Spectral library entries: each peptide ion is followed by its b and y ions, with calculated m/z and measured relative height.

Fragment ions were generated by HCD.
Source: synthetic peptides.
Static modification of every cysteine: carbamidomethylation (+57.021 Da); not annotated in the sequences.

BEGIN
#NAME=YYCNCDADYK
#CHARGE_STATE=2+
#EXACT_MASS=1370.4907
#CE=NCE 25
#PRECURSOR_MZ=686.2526
147.113|0.07 <y1>
310.176|0.25 <y2>
327.134|0.31 <b2>
425.203|0.07 <y3>
487.165|0.15 <b3>
496.240|0.07 <y4>
523.189|0.40 <y8^2>
601.208|0.02 <b4>
604.721|0.29 <y9^2>
611.267|0.08 <y5>
761.238|0.02 <b5>
771.298|0.12 <y6>
876.265|0.03 <b6>
885.341|0.38 <y7>
947.302|0.01 <b7>
1045.371|1.00 <y8>
1062.329|0.08 <b8>
1208.435|0.11 <y9>
1225.392|0.01 <b9>
END

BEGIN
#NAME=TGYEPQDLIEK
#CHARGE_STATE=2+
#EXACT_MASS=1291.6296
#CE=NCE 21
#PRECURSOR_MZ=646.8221
147.113|0.06 <y1>
159.076|0.06 <b2>
276.155|0.06 <y2>
322.140|0.28 <b3>
389.239|0.03 <y3>
421.735|0.08 <y7^2>
451.182|0.50 <b4>
486.256|0.05 <y8^2>
567.787|0.18 <y9^2>
596.298|0.04 <y10^2>
617.350|0.04 <y5>
842.462|1.00 <y7>
971.504|0.23 <y8>
1017.489|0.05 <b9>
END

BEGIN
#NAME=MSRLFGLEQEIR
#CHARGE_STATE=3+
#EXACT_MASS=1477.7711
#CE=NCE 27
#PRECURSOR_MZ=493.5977
175.119|0.18 <y1>
219.080|0.01 <b2>
273.156|0.03 <y4^2>
288.203|0.24 <y2>
318.170|0.01 <b5^2>
337.677|0.04 <y5^2>
346.681|0.05 <b6^2>
375.181|0.03 <b3>
394.219|0.03 <y6^2>
403.223|0.03 <b7^2>
417.246|0.28 <y3>
467.744|0.05 <b8^2>
488.265|0.07 <b4>
496.264|0.01 <y8^2>
531.774|0.01 <b9^2>
545.304|0.77 <y4>
596.295|0.01 <b10^2>
630.857|0.06 <y10^2>
635.333|0.13 <b5>
652.837|0.01 <b11^2>
674.347|1.00 <y5>
692.355|0.65 <b6>
787.431|0.05 <y6>
805.439|0.44 <b7>
844.452|0.09 <y7>
934.482|0.14 <b8>
991.521|0.01 <y8>
1062.540|0.01 <b9>
1191.583|0.01 <b10>
END

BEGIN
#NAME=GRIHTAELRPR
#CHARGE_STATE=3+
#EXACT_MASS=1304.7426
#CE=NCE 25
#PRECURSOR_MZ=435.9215
175.119|0.06 <y1>
214.130|0.03 <b2>
232.640|0.01 <b4^2>
271.182|1.00 <y4^2>
272.172|0.03 <y2>
283.164|0.05 <b5^2>
318.682|0.02 <b6^2>
371.222|0.01 <y6^2>
383.204|0.03 <b7^2>
421.746|0.05 <y7^2>
464.273|0.03 <b4>
490.275|0.05 <y8^2>
517.796|0.05 <b9^2>
546.817|0.12 <y9^2>
566.323|0.03 <b10^2>
670.399|0.01 <y5>
741.437|0.01 <y6>
765.400|0.35 <b7>
END

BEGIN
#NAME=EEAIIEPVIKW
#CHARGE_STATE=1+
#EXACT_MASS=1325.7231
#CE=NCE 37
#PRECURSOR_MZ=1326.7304
205.097|0.04 <y1>
259.092|0.44 <b2>
330.130|1.00 <b3>
333.192|0.37 <y2>
443.214|0.36 <b4>
446.276|0.08 <y3>
556.298|0.04 <b5>
642.397|0.14 <y5>
END

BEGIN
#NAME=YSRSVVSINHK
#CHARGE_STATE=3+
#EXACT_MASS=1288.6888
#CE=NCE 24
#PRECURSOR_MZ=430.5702
147.113|0.03 <y1>
199.611|0.01 <y3^2>
247.622|0.01 <b4^2>
251.103|0.01 <b2>
256.153|0.03 <y4^2>
284.172|0.06 <y2>
297.156|0.11 <b5^2>
299.669|0.20 <y5^2>
346.690|0.05 <b6^2>
349.203|0.13 <y6^2>
390.206|0.03 <b7^2>
398.215|0.18 <y3>
407.204|0.02 <b3>
494.236|0.06 <b4>
503.769|0.01 <b9^2>
511.299|0.16 <y4>
520.304|0.03 <y9^2>
563.820|0.32 <y10^2>
572.299|0.01 <b10^2>
593.304|0.91 <b5>
598.331|1.00 <y5>
692.373|0.16 <b6>
697.399|0.16 <y6>
779.405|0.08 <b7>
883.500|0.01 <y8>
892.489|0.01 <b8>
1006.532|0.02 <b9>
END

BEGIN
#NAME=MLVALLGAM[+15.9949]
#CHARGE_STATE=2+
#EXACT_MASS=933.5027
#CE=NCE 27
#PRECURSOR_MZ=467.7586
166.053|1.00 <y1>
237.090|0.31 <y2>
245.132|0.38 <b2>
294.112|0.40 <y3>
344.200|0.13 <b3>
407.196|0.37 <y4>
415.237|0.18 <b4>
520.280|0.08 <y5>
528.321|0.15 <b5>
591.317|0.14 <y6>
690.385|0.11 <y7>
END

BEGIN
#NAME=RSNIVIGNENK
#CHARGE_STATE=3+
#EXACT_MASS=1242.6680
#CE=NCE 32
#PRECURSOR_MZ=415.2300
131.081|0.05 <y2^2>
147.113|0.16 <y1>
236.137|0.01 <b4^2>
261.156|0.18 <y2>
337.677|0.01 <y6^2>
358.183|0.59 <b3>
387.211|0.01 <y7^2>
390.198|0.03 <y3>
471.267|1.00 <b4>
492.267|0.01 <b9^2>
504.241|0.07 <y4>
561.263|0.34 <y5>
570.336|0.28 <b5>
674.347|0.35 <y6>
683.420|0.01 <b6>
773.415|0.03 <y7>
983.527|0.01 <b9>
END

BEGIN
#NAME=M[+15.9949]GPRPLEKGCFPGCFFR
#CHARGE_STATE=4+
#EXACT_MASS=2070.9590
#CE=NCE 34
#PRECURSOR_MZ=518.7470
175.119|0.39 <y1>
205.064|0.04 <b2>
322.187|0.29 <y2>
392.184|0.55 <y6^2>
458.218|0.06 <b4>
463.250|0.05 <b8^2>
469.256|0.58 <y3>
491.761|0.04 <b9^2>
571.776|0.08 <b10^2>
590.957|0.05 <y14^3>
623.308|0.15 <y15^3>
629.286|0.58 <y4>
642.315|0.07 <y16^3>
645.310|0.12 <b11^2>
668.355|0.12 <b6>
686.308|0.97 <y5>
722.347|0.07 <b13^2>
783.361|1.00 <y6>
797.397|0.15 <b7>
END

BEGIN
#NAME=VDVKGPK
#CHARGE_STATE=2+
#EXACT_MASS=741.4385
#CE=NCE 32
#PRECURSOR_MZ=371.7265
147.113|0.25 <y1>
215.103|0.21 <b2>
244.166|0.18 <y2>
264.679|0.10 <y5^2>
301.187|0.74 <y3>
322.192|0.10 <y6^2>
429.282|0.30 <y4>
499.287|0.01 <b5>
528.350|0.44 <y5>
643.377|1.00 <y6>
END

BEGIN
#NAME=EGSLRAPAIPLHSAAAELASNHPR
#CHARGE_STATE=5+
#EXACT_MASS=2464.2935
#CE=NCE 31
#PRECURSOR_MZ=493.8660
137.082|0.02 <y3^3>
175.119|0.09 <y1>
187.071|0.03 <b2>
205.119|0.04 <y3^2>
262.140|0.03 <y4^2>
272.172|0.37 <y2>
305.656|0.13 <y5^2>
341.175|0.21 <y6^2>
356.193|0.02 <b7^2>
397.717|0.14 <y7^2>
409.231|0.14 <y3>
454.229|0.23 <y13^3>
462.238|0.06 <y8^2>
491.923|0.06 <y14^3>
497.757|0.06 <y9^2>
523.274|0.20 <y4>
524.274|0.43 <y15^3>
533.275|0.06 <y10^2>
561.969|0.03 <y16^3>
568.794|0.05 <y11^2>
610.306|0.64 <y5>
612.310|0.21 <y12^2>
614.326|0.02 <b6>
619.339|0.03 <b19^3>
648.350|0.15 <b20^3>
680.839|0.25 <y13^2>
681.343|0.78 <y6>
711.378|0.02 <b7>
736.404|0.27 <b15^2>
760.417|0.04 <y22^3>
764.401|1.00 <b23^3>
771.923|0.04 <b16^2>
782.416|0.05 <b8>
785.908|0.09 <y15^2>
794.427|0.18 <y7>
836.444|0.02 <b17^2>
842.450|0.02 <y16^2>
895.500|0.02 <b9>
923.469|0.07 <y8>
994.506|0.05 <y9>
1065.544|0.03 <y10>
1136.581|0.03 <y11>
1223.613|0.03 <y12>
END